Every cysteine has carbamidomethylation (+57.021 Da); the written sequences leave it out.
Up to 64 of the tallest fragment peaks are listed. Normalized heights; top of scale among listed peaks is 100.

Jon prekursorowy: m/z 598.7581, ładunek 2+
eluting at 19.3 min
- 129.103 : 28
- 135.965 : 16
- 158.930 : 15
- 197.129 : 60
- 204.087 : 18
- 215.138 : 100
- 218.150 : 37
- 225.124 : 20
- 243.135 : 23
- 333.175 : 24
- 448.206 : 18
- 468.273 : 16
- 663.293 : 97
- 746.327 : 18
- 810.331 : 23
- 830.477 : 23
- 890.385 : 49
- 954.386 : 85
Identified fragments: y2 +AK at 218.15, y3 +D at 333.18, y4 +D at 448.21, y6 +SQ at 663.29, y7 +M[Oxidation] at 810.33, y9 +GS at 954.39, b2 +EL at 243.14, y1-H2O at 129.10, y9-CH4SO at 890.39, b2-H2O at 225.12, a2 at 215.14
Possible sequences:
#1 ELGSM[Oxidation]SQDDAK: 0.99
Mods: oxidation on M5; Elemental formula: C46H77N13O22S; Precursor mass error: -0.9 ppm; Share of listed intensity explained: 75%; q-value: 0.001; Source protein: ACB domain-containing protein (RvY_02554, A0A1D1UQX6); Position in protein: 105-115; Stretches of unproven order: E1-L2, G3-S4, S6-Q7, A10-K11

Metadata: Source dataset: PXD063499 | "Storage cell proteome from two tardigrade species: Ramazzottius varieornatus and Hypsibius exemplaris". Species listed for the study: Ramazzottius varieornatus and Hypsibius exemplaris. Sample conditions: material: storage cells; treatment: starved 48 h. The sample was digested using trypsin. Precursors were fragmented using HCD; instrument: Orbitrap Exploris 480.